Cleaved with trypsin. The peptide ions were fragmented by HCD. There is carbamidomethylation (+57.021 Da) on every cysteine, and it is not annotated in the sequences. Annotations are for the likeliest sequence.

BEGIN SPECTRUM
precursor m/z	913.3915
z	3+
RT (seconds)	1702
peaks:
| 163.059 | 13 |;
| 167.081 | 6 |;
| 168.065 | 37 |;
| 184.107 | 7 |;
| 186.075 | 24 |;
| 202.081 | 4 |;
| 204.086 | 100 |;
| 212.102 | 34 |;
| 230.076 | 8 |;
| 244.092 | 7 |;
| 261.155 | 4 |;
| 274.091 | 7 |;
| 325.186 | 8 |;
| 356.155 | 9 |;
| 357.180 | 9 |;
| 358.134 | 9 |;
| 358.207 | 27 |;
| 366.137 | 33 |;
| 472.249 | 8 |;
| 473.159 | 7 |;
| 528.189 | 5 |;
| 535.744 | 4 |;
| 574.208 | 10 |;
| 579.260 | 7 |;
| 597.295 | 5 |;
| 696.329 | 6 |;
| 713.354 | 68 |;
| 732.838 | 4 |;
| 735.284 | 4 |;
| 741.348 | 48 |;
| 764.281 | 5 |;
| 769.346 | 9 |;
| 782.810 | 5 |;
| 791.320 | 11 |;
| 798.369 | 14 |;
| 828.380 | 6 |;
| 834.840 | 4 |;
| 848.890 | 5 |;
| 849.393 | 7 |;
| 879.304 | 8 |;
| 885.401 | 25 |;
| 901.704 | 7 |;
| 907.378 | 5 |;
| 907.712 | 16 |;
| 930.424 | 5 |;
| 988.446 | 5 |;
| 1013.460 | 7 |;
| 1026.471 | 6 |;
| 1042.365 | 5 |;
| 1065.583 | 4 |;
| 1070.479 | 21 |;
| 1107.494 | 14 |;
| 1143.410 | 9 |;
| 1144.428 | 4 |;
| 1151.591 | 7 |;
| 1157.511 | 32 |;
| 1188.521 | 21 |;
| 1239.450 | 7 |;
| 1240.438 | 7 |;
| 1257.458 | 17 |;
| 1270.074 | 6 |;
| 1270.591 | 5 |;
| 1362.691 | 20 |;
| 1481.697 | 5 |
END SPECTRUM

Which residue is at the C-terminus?
K, lysine.

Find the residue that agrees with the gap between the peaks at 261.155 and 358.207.
Observed difference: 97.052. Matching residue: proline (P). Residue mass: 97.053.

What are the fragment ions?
261.155 y2; 358.207 y3; 472.249 y4; 713.354 y7; 357.180 y7 2+; 828.380 y8; 885.401 y9; 1013.460 y10; 1070.479 y11; 535.744 y11 2+; 1157.511 y12; 579.260 y12 2+; 1270.591 y13; 1481.697 y15; 741.348 y15 2+; 798.369 y16 2+; 848.890 y17 2+; 930.424 y18 2+; 230.076 b2; 358.134 b3; 473.159 b4; 574.208 b5; 764.281 b6; 879.304 b7; 1042.365 b8; 1143.410 b9; 1257.458 b10; 696.329 y7-NH3; 732.838 y15-NH3 2+; 1239.450 b10-H2O; 1240.438 b10-NH3; 202.081 a2; 907.378 precursor-H2O 3+; 907.712 precursor-NH3 3+; 184.107 internal NP-CO; 212.102 internal NP; 244.092 internal DQ; 325.186 internal PNL; 356.155 internal PGSN; 597.295 internal PNLSGQ; 849.393 y17 2+ isotope

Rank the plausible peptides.
NDQDTW[Trp->Kynurenin]DYTNPNLSGQGDPGSNPNK
Certainty: 0.90

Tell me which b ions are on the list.
b2, b3, b4, b5, b6, b7, b8, b9 and b10.

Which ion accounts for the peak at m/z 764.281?
m/z 764.281 represents b6, namely the first 6 residues (NDQDTW), charge 1+.

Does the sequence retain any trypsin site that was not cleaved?
Missed cleavages: none.